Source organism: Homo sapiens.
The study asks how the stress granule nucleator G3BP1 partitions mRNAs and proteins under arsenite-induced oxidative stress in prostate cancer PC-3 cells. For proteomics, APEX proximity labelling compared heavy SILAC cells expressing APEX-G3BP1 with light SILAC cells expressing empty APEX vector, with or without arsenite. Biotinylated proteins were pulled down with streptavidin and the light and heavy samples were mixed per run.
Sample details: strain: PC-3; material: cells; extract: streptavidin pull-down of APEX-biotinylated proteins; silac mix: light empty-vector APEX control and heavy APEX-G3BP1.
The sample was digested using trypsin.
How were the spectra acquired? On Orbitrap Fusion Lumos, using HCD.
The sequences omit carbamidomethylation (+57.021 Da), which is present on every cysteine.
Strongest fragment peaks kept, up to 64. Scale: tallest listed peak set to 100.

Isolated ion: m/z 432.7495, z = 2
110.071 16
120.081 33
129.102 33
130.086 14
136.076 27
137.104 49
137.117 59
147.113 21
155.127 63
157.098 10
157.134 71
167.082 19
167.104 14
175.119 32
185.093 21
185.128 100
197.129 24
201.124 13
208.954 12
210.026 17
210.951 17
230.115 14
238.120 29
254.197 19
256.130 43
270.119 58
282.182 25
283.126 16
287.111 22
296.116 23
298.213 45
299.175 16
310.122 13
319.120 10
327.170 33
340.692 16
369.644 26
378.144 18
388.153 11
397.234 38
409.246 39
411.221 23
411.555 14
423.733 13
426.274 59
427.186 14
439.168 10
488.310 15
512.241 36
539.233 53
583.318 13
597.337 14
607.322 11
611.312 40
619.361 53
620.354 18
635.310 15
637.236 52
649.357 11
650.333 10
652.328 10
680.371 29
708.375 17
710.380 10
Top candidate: LAPAEEVK[Label:13C(6)15N(2)]
Confidence in the match: 0.90
Chemical formula: C32[13C]6H65N7[15N]2O13
Precursor mass error: +0.1 ppm
Share of listed intensity explained: 27%
Backbone bonds with an ion: 4 of 7
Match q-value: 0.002
From protein: Max-binding protein MNT (MNT, Q99583)
Taxon: Homo sapiens
Order not fixed by the main ion series: L1-A2, A4-E6
Peak annotations: 137.117 = y1-H2O, 155.127 = y1, 157.134 = a2, 185.128 = b2, 254.197 = y2, 282.182 = b3, 340.692 = y6 2+, 427.186 = int. PAEE, 583.318 = y5, 611.312 = b6, 680.371 = y6, 710.380 = b7